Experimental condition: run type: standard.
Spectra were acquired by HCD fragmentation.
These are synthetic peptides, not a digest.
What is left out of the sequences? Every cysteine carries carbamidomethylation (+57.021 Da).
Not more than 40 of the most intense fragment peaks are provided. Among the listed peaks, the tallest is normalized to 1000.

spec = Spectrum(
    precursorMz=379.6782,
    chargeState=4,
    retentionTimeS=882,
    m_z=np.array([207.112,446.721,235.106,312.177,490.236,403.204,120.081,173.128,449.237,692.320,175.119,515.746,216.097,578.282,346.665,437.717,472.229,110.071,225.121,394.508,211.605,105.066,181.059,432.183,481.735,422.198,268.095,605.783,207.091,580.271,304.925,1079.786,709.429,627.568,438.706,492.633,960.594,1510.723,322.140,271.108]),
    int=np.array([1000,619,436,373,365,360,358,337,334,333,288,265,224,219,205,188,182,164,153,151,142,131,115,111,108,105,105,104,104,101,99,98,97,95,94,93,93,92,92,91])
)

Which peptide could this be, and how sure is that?
  SFSQSSSLNEHHR [confident]

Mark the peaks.
110.071 = immonium H; 120.081 = immonium F; 175.119 = y1; 207.112 = a2; 216.097 = internal SQ; 225.121 = y3 2+; 235.106 = b2; 312.177 = y2; 322.140 = b3; 346.665 = y5 2+; 403.204 = y6 2+; 432.183 = b4-H2O; 437.717 = y7-H2O 2+; 446.721 = y7 2+; 449.237 = y3; 490.236 = y8 2+; 578.282 = y4; 692.320 = y5

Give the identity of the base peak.
The ion a2 gives the peak at m/z 207.112; it corresponds to the first 2 residues (SF), charge 1+, minus CO.

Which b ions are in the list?
b2 and b3.

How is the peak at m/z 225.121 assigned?
The identity of the m/z 225.121 peak is y3 2+: the last 3 residues (HHR), charge 2+.

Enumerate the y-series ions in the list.
y1, y2, y3, y4, y5, y6, y7 and y8.